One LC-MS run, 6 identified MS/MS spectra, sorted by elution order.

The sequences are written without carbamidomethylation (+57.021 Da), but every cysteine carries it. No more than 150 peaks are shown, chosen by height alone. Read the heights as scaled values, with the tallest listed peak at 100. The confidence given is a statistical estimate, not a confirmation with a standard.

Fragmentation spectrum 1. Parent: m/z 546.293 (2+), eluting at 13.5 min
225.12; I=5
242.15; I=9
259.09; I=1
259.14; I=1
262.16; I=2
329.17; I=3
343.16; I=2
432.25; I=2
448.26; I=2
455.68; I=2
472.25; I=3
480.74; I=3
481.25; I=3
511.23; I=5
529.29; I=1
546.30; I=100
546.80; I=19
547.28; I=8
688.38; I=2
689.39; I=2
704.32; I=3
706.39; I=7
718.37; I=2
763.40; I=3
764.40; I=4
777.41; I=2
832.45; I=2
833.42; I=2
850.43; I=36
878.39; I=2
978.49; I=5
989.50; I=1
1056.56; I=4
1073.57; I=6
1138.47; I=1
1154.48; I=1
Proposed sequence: IQSGPPHVEK
Probability correct: 0.90
Measured neutral mass: 1090.571 Da
Interpreted peaks: 225.12 (b2-NH3) | 242.15 (b2) | 329.17 (b3) | 480.74 (y9-H2O^2) | 481.25 (y9-NH3^2) | 546.30 (precursor^2) | 546.80 (precursor^2 iso1) | 688.38 (y6-H2O) | 706.39 (y6) | 763.40 (y7) | 832.45 (y8-H2O) | 833.42 (y8-NH3) | 850.43 (y8) | 978.49 (y9)

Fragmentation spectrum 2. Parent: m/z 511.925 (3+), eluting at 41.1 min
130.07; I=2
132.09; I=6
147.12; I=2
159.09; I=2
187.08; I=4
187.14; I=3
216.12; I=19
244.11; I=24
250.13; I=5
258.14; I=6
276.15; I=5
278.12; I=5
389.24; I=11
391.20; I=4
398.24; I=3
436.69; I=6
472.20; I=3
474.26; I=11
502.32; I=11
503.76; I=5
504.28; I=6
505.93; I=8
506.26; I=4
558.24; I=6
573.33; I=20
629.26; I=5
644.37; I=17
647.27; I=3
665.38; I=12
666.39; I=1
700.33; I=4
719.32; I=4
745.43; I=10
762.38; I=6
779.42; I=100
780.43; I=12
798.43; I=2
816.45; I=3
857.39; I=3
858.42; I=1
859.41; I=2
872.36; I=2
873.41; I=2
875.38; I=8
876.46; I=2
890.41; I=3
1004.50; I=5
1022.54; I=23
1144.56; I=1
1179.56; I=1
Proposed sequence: CSGIASAAATAVEVAR
Probability correct: 0.90
Measured neutral mass: 1532.753 Da
Interpreted peaks: 258.14 (int. SGI) | 474.26 (y4) | 505.93 (precursor-H2O^3) | 506.26 (precursor-H2O^3 iso1) | 558.24 (b6-H2O) | 573.33 (y5) | 629.26 (b7-H2O) | 644.37 (y6) | 647.27 (b7) | 700.33 (b8-H2O) | 745.43 (y7) | 798.43 (y8-H2O) | 816.45 (y8) | 872.36 (b10-H2O) | 890.41 (b10)

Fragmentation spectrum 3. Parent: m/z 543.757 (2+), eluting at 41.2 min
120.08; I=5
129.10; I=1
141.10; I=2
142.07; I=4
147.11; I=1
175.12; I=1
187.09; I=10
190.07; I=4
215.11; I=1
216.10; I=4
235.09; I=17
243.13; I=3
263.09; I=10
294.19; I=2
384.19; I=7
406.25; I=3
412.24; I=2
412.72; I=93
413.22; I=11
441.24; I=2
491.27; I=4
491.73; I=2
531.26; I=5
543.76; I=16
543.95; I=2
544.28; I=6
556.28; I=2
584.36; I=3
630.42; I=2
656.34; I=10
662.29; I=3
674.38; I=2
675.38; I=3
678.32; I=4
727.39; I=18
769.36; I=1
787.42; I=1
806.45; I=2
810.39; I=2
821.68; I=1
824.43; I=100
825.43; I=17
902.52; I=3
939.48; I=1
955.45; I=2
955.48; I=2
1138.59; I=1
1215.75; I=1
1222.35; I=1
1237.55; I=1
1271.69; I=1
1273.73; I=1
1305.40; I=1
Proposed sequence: MMPASQFFK
Probability correct: 0.99
Measured neutral mass: 1085.499 Da
Interpreted peaks: 120.08 (imm(F)) | 129.10 (y1-H2O) | 147.11 (y1) | 216.10 (int. SQ) | 235.09 (a2) | 263.09 (b2) | 294.19 (y2) | 384.19 (int. PASQ) | 412.72 (y7^2) | 413.22 (y7^2 iso1) | 441.24 (y3) | 531.26 (int. PASQF) | 543.76 (precursor^2) | 656.34 (y5) | 678.32 (int. PASQFF) | 727.39 (y6) | 806.45 (y7-H2O) | 824.43 (y7) | 825.43 (y7 iso1) | 955.48 (y8)

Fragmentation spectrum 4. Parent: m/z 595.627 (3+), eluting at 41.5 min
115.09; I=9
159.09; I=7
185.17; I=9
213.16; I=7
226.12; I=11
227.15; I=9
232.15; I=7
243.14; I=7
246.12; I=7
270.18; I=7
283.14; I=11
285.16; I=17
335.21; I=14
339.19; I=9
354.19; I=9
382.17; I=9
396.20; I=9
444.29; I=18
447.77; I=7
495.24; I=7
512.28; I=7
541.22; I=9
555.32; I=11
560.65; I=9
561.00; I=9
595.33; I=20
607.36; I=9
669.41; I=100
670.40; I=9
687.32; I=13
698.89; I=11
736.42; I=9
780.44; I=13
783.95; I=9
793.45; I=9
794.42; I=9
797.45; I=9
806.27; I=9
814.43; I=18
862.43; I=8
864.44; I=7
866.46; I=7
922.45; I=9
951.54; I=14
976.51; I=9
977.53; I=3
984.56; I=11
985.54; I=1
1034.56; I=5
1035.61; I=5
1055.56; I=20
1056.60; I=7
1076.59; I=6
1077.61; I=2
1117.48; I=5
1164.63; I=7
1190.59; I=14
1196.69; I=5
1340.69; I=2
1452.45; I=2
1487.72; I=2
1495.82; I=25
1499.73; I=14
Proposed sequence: NGICLEM(ox)GPQPQGVLR
Probability correct: 0.99
Measured neutral mass: 1783.859 Da
Interpreted peaks: 270.18 (int. GVL) | 283.14 (int. GPQ) | 285.16 (b3) | 335.21 (y6^2) | 444.29 (y4) | 447.77 (y8^2) | 555.32 (y5-NH3) | 669.41 (y6) | 687.32 (b6) | 780.44 (y7-NH3) | 797.45 (y7) | 951.54 (y9) | 1034.56 (y10-CH4SO) | 1340.69 (y12)

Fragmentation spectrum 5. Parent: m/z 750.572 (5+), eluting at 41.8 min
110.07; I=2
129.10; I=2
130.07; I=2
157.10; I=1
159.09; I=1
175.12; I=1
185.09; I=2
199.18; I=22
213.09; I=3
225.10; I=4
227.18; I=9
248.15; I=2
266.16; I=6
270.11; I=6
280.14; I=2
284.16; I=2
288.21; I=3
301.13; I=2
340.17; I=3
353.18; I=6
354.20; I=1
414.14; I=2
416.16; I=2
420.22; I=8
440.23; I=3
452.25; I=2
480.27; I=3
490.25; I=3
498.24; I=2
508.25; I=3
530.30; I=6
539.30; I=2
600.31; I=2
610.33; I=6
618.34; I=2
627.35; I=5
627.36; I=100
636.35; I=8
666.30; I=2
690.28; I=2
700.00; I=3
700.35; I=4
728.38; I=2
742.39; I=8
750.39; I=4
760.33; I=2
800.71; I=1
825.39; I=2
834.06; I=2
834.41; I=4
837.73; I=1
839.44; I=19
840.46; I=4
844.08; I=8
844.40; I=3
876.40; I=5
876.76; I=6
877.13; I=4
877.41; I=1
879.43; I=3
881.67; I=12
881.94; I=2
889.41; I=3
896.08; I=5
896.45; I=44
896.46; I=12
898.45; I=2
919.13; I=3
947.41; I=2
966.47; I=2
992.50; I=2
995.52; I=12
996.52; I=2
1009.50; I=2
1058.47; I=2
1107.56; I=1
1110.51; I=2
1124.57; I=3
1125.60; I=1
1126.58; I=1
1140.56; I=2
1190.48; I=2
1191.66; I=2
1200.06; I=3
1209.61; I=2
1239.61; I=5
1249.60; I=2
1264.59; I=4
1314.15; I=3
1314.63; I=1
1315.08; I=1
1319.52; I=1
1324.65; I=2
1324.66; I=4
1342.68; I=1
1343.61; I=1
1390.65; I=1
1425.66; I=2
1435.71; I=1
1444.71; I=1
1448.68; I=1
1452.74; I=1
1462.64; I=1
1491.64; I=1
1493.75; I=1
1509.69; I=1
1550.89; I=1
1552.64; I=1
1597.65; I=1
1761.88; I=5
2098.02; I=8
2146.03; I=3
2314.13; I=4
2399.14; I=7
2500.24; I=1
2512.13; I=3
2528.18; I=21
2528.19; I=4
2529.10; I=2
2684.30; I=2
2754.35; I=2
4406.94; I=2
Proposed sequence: ILPSVSHKPFESIDQGHVTHNWDEVGPDPNQLR
Probability correct: 0.90
Measured neutral mass: 3747.824 Da
Interpreted peaks: 110.07 (imm(H)) | 129.10 (int. VG-CO) | 157.10 (int. VG) | 159.09 (imm(W)) | 175.12 (y1) | 185.09 (int. PS) | 199.18 (a2) | 213.09 (int. PD) | 225.10 (int. SH) | 227.18 (b2) | 270.11 (int. GPD) | 284.16 (int. PSV) | 288.21 (y2) | 301.13 (int. NW) | 340.17 (int. PNQ) | 416.16 (int. NWD) | 420.22 (y7^2) | 440.23 (y8-NH3^2) | 508.25 (int. PSVSH) | 530.30 (y4) | 610.33 (y5-NH3) | 618.34 (b11^2) | 627.36 (y5) | 636.35 (int. PSVSHK) | 742.39 (y6) | 839.44 (y7) | 879.43 (y8-NH3) | 889.41 (y15^2) | 896.46 (y8) | 995.52 (y9) | 996.52 (y9 iso1) | 1107.56 (y10-NH3) | 1124.57 (y10) | 1239.61 (y11) | 1425.66 (y12) | 1435.71 (y25-NH3^2) | 1761.88 (y31^2) | 2314.13 (y20) | 2754.35 (b24)

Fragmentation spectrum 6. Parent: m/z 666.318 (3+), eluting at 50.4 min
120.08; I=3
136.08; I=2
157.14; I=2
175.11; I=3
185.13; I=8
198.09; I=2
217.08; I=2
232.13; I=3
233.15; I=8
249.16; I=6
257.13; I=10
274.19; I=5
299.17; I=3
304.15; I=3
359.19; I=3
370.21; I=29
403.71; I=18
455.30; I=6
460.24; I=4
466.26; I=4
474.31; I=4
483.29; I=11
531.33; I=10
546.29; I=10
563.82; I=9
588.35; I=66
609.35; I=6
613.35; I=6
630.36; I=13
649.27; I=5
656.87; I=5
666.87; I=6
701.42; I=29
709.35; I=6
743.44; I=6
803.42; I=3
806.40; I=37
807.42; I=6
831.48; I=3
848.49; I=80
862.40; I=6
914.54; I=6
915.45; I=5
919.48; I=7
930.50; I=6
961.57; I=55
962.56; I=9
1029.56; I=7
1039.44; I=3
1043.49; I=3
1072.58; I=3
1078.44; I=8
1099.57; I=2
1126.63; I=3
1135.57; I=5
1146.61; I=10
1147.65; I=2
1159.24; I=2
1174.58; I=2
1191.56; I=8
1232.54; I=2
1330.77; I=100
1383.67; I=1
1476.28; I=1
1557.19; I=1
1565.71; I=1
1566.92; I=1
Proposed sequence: YLEDQVNTDLPYEIER
Probability correct: 0.90
Measured neutral mass: 1995.932 Da
Interpreted peaks: 136.08 (a1) | 175.11 (y1) | 249.16 (a2) | 304.15 (y2) | 403.71 (y6^2) | 460.24 (y7^2) | 546.29 (y4) | 649.27 (b5) | 709.35 (y5) | 806.40 (y6) | 862.40 (b7) | 919.48 (y7) | 1078.44 (b9) | 1135.57 (y9) | 1191.56 (b10) | 1232.54 (y10-NH3)
Another precursor seems to contribute: LAGQIFLGGSIVR, 2+, precursor 665.89. Ions: 185.13 (b2) | 274.19 (y2) | 370.21 (b4) | 483.29 (b5) | 531.33 (y5) | 588.35 (y6) | 630.36 (b6) | 701.42 (y7) | 743.44 (b7) | 848.49 (y8) | 961.57 (y9)

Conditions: Proteins were subjected to digestion with trypsin.